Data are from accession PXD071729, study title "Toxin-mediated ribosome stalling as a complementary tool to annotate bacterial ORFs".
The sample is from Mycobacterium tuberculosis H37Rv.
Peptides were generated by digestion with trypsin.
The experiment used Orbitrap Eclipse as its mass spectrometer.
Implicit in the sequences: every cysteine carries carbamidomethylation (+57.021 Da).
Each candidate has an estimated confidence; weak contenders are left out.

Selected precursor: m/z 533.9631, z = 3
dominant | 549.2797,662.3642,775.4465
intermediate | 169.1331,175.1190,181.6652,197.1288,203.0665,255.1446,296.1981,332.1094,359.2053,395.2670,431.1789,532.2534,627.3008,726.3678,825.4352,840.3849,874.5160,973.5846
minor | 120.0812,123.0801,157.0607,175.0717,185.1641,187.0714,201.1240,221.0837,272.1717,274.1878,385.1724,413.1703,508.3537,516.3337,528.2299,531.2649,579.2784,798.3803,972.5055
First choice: SDEVPVVVLLW[Trp->Kynurenin]SPR [90%]
Monoisotopic mass: 1598.8668 Da
Share of listed intensity explained: 86%
Backbone bonds with an ion: 12 of 13
Protein: Uncharacterized protein Rv1324 (Rv1324, P9WG61)
Protein's organism: Mycobacterium tuberculosis
Measured neutral mass: 1598.867 Da
Fragment ions:
- 169.13: int(VP-CO)
- 175.07: a2
- 175.12: y1
- 197.13: int(VP)
- 203.07: b2
- 255.14: y2-NH3
- 272.17: y2
- 296.20: int(VPV)
- 332.11: b3
- 359.21: y3
- 395.27: int(VPVV)
- 413.17: b4-H2O
- 431.18: b4
- 508.35: int(PVVVL)
- 528.23: b5
- 531.26: y4-H2O
- 532.25: y4-NH3
- 549.28: y4
- 627.30: b6
- 662.36: y5
- 726.37: b7
- 775.45: y6
- 825.44: b8
- 874.52: y7
- 973.58: y8